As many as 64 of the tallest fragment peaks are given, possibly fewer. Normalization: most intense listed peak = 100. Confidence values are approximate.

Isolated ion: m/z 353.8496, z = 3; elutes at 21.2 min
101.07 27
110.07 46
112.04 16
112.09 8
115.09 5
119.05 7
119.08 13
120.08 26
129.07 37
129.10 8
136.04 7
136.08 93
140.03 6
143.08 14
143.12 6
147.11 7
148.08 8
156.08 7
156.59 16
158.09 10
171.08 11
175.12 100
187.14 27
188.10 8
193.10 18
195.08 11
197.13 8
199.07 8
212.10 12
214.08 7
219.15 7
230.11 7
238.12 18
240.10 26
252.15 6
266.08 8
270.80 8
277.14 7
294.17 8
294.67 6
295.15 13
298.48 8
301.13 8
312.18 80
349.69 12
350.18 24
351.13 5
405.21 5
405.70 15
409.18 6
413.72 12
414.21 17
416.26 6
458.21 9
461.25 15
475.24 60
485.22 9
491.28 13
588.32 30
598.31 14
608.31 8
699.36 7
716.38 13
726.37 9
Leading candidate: NTQQLYHR (prob. 0.99)
Mods: none
Theoretical neutral mass: 1058.5257 Da
Share of listed intensity explained: 58%
Bonds covered: 5 of 7
Protein match: DUF3102 domain-containing protein (Synpcc7942_1798, Q31M91)
Protein positions: 151-158
Protein's organism: Synechococcus elongatus
Observed mass: 1058.527 Da
Residues the ladder does not order: N1-Q3
Peak identities: 101.07 immonium Q; 110.07 immonium H; 112.09 immonium R-NH3; 136.08 immonium Y; 156.59 y2++; 158.09 y1-NH3+; 175.12 y1+; 188.10 a2+; 199.07 b2-NH3+; 212.10 internal-TQ-H2O; 230.11 internal-TQ; 238.12 y3++; 294.17 y2-H2O+; 294.67 y4++; 295.15 y2-NH3+; 301.13 internal-YH; 312.18 y2+; 350.18 y5-NH3++; 414.21 y6-NH3++; 458.21 y3-NH3+; 475.24 y3+; 588.32 y4+; 699.36 y5-NH3+; 716.38 y5+

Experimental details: Derived from Synechococcus elongatus PCC 7942 = FACHB-805. Sample details: strain: PCC 7942; material: isolated thylakoid membranes; genotype: wild type; medium: BG11; treatment: growth light (40 µmol photons m-2 s-1); time: 14 days. For digestion, trypsin was used. The mass spectrometer was Q Exactive.